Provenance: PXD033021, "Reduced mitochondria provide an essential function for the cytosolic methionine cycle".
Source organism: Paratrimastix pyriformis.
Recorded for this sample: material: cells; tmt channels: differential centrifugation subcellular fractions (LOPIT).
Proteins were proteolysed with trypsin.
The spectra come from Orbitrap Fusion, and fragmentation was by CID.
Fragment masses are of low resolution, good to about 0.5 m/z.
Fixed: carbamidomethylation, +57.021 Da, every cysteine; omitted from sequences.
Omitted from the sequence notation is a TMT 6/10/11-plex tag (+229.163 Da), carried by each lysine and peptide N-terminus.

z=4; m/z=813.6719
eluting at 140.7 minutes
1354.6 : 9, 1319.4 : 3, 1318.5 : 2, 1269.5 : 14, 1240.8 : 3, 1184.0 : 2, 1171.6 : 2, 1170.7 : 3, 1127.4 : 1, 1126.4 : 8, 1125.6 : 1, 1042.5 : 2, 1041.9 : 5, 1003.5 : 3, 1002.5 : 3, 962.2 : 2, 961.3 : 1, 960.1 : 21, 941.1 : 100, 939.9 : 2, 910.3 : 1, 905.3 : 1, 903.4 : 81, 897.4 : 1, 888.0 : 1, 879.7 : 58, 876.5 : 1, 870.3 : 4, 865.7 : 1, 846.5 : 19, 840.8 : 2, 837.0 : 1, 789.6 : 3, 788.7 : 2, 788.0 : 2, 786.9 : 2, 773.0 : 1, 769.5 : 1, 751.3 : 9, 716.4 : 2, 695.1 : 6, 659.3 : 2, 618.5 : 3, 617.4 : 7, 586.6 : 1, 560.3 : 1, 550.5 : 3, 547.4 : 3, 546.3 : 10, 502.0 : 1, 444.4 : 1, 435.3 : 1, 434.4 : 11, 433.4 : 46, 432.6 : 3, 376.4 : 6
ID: GCIVEVDPAPYAAWYEQHYGVALGK
Estimated probability: 0.99
Chemical formula: C145[13C]8H225N33[15N]2O41S
Intensity explained: 34%
Protein match: 40S ribosomal protein S8 (PAPYR_8712, A0ABQ8UH82)
Organism: Paratrimastix pyriformis
Neutral mass: 3250.658 Da
Explained peaks: 376.4 = y1; 433.4 = y2; 546.3 = y3; 617.4 = y4; 1041.9 = y16 2+; 659.3 = b4; 1002.5 = b7; 1170.7 = b9; 786.9 = b13 2+; 879.7 = b14 2+; 1318.5 = b21 2+; 434.4 = y2 13C; 547.4 = y3 13C; 618.5 = y4 13C; 1171.6 = b9 13C